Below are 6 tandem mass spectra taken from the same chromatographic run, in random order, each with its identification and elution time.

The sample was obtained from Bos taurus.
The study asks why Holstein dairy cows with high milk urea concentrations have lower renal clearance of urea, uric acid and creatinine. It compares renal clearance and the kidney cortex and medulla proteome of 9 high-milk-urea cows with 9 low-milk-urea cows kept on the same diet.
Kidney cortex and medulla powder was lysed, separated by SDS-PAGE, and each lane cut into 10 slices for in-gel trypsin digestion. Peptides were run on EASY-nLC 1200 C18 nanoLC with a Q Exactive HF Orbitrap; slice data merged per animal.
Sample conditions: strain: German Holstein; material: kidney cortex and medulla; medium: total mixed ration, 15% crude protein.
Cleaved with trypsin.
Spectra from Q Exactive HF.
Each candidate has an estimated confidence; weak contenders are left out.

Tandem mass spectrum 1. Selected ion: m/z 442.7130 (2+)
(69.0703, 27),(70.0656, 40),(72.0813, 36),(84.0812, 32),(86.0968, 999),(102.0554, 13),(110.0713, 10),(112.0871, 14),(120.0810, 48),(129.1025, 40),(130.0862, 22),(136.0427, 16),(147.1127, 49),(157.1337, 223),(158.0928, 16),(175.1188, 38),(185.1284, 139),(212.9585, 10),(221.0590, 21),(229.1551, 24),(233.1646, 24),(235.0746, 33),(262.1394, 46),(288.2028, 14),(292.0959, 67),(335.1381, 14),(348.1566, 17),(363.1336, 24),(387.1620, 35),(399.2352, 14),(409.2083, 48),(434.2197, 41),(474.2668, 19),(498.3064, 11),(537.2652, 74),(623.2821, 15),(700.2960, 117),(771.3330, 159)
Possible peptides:
1) IAM[+31.9898]GAFDK, strong, 90%
Peak identities: 84.0812 -> immonium K-NH3; 86.0968 -> immonium L/I; 120.0810 -> immonium F; 129.1025 -> y1-H2O; 130.0862 -> y1-NH3; 147.1127 -> y1; 157.1337 -> a2; 185.1284 -> b2; 221.0590 -> internal M[+31.9898]G; 235.0746 -> internal AM[+31.9898]; 262.1394 -> y2; 292.0959 -> internal AM[+31.9898]G; 348.1566 -> b3; 363.1336 -> internal AM[+31.9898]GA; 409.2083 -> y3; 537.2652 -> y5; 623.2821 -> b6; 700.2960 -> y6; 771.3330 -> y7
Elution time: 25.0 minutes

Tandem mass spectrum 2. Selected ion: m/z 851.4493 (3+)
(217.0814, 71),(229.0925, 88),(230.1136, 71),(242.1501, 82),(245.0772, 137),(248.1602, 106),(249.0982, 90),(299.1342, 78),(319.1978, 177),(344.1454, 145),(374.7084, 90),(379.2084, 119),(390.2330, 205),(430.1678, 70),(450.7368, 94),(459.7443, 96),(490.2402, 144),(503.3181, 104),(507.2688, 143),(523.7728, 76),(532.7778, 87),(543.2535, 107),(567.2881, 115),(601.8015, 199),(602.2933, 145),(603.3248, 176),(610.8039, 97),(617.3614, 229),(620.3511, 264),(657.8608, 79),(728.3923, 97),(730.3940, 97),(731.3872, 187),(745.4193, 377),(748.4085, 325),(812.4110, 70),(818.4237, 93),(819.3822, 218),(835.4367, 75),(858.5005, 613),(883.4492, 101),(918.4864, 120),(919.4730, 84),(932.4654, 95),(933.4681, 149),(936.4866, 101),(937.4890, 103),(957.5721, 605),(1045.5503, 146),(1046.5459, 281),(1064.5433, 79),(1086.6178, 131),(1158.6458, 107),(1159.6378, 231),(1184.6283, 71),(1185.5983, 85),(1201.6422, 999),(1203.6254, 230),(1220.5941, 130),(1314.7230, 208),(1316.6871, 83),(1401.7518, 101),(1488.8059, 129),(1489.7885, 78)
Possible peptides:
1) QHLQIQSTQSSLN[+0.9840]EVIQNLAATK, very strong, 99%
Peak identities: 217.0814 -> internal N[+0.9840]E-CO; 230.1136 -> internal TQ; 242.1501 -> internal LQ; 245.0772 -> internal N[+0.9840]E; 248.1602 -> y2; 249.0982 -> b2-NH3; 319.1978 -> y3; 344.1454 -> internal N[+0.9840]EV; 374.7084 -> b6^2; 379.2084 -> b3; 390.2330 -> y4; 459.7443 -> b8-H2O^2; 490.2402 -> b4-NH3; 503.3181 -> y5; 507.2688 -> b4; 523.7728 -> b9-H2O^2; 532.7778 -> b9^2; 567.2881 -> b10-H2O^2; 603.3248 -> b5-NH3; 610.8039 -> b11-H2O^2; 617.3614 -> y6; 620.3511 -> b5; 657.8608 -> y12^2; 728.3923 -> y7-NH3; 730.3940 -> b6-H2O; 731.3872 -> b6-NH3; 745.4193 -> y7; 748.4085 -> b6; 835.4367 -> b7; 858.5005 -> y8; 918.4864 -> b8-H2O; 936.4866 -> b8; 937.4890 -> b8 13C; 957.5721 -> y9; 1046.5459 -> b9-H2O; 1064.5433 -> b9; 1086.6178 -> y10; 1201.6422 -> y11; 1203.6254 -> b22^2; 1220.5941 -> b11-H2O; 1314.7230 -> y12; 1401.7518 -> y13
Elution time: 58.2 minutes

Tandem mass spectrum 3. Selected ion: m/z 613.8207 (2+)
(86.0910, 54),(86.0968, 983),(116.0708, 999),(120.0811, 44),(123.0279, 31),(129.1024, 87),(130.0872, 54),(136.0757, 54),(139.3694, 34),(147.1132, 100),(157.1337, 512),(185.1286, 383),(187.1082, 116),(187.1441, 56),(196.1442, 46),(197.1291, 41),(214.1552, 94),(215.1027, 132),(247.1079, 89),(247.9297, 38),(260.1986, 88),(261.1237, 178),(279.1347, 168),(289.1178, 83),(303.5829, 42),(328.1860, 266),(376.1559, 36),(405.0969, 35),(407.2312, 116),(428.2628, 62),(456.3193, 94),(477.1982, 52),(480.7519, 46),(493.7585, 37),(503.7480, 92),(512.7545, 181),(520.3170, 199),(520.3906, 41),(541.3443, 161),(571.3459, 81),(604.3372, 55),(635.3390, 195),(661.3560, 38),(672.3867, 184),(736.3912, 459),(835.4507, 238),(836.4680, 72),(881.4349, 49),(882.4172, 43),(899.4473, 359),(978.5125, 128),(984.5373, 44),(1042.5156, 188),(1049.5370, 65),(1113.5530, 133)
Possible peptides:
1) LAE[+14.0157]YTDLM[+15.9949]LK, strong, 90%
Peak identities: 86.0968 -> immonium L/I; 129.1024 -> y1-H2O; 130.0872 -> y1-NH3; 136.0757 -> immonium Y; 147.1132 -> y1; 157.1337 -> a2; 185.1286 -> b2; 187.1082 -> internal AE[+14.0157]-CO; 215.1027 -> internal AE[+14.0157]; 260.1986 -> y2; 328.1860 -> b3; 376.1559 -> internal DLM[+15.9949]; 407.2312 -> y3; 456.3193 -> y4-CH4SO; 477.1982 -> internal TDLM[+15.9949]; 512.7545 -> y8-H2O^2; 520.3170 -> y4; 571.3459 -> y5-CH4SO; 635.3390 -> y5; 736.3912 -> y6; 835.4507 -> y7-CH4SO; 881.4349 -> y7-H2O; 882.4172 -> y7-NH3; 899.4473 -> y7; 978.5125 -> y8-CH4SO; 1042.5156 -> y8; 1113.5530 -> y9
Elution time: 54.8 minutes

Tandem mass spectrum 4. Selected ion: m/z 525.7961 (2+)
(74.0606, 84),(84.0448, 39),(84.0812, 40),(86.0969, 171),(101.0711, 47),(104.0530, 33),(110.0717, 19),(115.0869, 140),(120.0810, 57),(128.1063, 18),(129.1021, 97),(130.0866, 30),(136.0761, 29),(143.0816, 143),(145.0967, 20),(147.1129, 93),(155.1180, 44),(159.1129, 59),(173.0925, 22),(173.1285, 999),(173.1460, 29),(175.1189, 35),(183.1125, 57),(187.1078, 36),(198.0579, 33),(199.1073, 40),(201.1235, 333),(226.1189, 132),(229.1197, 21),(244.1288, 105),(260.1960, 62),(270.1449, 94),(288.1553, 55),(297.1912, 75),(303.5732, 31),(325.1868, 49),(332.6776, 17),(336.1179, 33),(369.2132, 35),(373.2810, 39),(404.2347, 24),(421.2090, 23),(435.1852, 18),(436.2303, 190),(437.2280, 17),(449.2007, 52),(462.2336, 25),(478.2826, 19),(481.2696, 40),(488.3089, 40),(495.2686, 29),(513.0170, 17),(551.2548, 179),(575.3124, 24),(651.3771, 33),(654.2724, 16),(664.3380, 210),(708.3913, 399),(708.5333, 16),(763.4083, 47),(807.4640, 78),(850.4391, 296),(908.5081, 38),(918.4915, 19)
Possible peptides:
1) AATVGYN[+0.9840]ILK, very strong, 99%
Peak identities: 74.0606 -> immonium T; 84.0812 -> immonium K-NH3; 86.0969 -> immonium L/I; 115.0869 -> a2; 129.1021 -> y1-H2O; 130.0866 -> y1-NH3; 136.0761 -> immonium Y; 143.0816 -> b2; 147.1129 -> y1; 226.1189 -> b3-H2O; 244.1288 -> b3; 260.1960 -> y2; 325.1868 -> b4-H2O; 336.1179 -> internal GYN[+0.9840]; 373.2810 -> y3; 404.2347 -> y7^2; 421.2090 -> internal TVGY; 435.1852 -> internal VGYN[+0.9840]; 449.2007 -> internal GYN[+0.9840]I; 481.2696 -> y9-H2O^2; 488.3089 -> y4; 651.3771 -> y5; 708.3913 -> y6; 807.4640 -> y7; 908.5081 -> y8
Elution time: 48.1 minutes

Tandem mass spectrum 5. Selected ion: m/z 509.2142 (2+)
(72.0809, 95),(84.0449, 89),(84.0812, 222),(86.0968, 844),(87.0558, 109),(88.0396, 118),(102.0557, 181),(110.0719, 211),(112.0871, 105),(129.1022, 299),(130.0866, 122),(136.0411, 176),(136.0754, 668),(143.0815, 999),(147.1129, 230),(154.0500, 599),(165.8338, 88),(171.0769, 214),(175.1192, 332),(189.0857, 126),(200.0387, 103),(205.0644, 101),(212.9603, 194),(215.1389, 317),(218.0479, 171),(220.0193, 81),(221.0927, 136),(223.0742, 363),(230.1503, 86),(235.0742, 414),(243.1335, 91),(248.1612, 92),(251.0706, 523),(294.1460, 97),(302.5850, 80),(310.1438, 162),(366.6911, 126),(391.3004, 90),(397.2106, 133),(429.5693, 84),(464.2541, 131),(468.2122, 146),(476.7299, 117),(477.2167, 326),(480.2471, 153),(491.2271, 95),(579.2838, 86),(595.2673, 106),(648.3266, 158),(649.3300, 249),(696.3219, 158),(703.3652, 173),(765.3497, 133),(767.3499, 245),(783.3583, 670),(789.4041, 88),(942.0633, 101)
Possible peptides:
1) SM[+15.9949]STDGLM[+31.9898]K, strong, 90%
Peak identities: 84.0812 -> immonium K-NH3; 86.0968 -> immonium L/I; 88.0396 -> immonium D; 129.1022 -> y1-H2O; 130.0866 -> y1-NH3; 147.1129 -> y1; 171.0769 -> b2-CH4SO; 235.0742 -> b2; 310.1438 -> y2; 477.2167 -> precursor-CH4SO^2; 480.2471 -> y4; 595.2673 -> y5; 696.3219 -> y6; 765.3497 -> y7-H2O; 783.3583 -> y7
Elution time: 13.1 minutes

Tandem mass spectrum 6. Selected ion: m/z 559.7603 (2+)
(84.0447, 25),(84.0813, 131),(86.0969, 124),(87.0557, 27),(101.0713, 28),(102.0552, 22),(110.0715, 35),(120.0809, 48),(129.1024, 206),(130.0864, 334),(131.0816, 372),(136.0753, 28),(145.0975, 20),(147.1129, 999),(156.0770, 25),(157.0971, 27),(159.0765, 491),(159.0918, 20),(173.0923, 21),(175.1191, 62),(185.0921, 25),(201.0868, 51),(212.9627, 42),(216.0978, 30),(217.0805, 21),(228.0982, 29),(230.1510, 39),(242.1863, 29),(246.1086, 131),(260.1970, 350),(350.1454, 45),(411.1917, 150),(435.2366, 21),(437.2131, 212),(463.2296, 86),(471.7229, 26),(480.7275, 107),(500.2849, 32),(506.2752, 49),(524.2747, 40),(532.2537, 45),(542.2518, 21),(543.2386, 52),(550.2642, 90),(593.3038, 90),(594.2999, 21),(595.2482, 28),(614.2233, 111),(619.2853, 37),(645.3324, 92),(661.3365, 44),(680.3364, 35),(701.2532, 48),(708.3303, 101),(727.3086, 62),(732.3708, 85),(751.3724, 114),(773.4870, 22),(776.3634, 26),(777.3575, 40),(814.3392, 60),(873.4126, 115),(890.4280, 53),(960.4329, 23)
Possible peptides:
1) SASPDHIC[+47.9847]IK, strong, 90%
Peak identities: 84.0813 -> immonium K-NH3; 86.0969 -> immonium L/I; 110.0715 -> immonium H; 129.1024 -> y1-H2O; 130.0864 -> y1-NH3; 131.0816 -> a2; 147.1129 -> y1; 157.0971 -> internal SP-CO; 159.0765 -> b2; 185.0921 -> internal SP; 228.0982 -> b3-H2O; 242.1863 -> y2-H2O; 246.1086 -> b3; 260.1970 -> y2; 350.1454 -> internal PDH; 411.1917 -> y3; 437.2131 -> y7^2; 463.2296 -> internal PDHI; 471.7229 -> y8-H2O^2; 480.7275 -> y8^2; 524.2747 -> y4; 595.2482 -> b6; 614.2233 -> internal PDHIC[+47.9847]; 661.3365 -> y5; 680.3364 -> a7; 708.3303 -> b7; 727.3086 -> internal PDHIC[+47.9847]I; 776.3634 -> y6; 873.4126 -> y7
Elution time: 28.5 minutes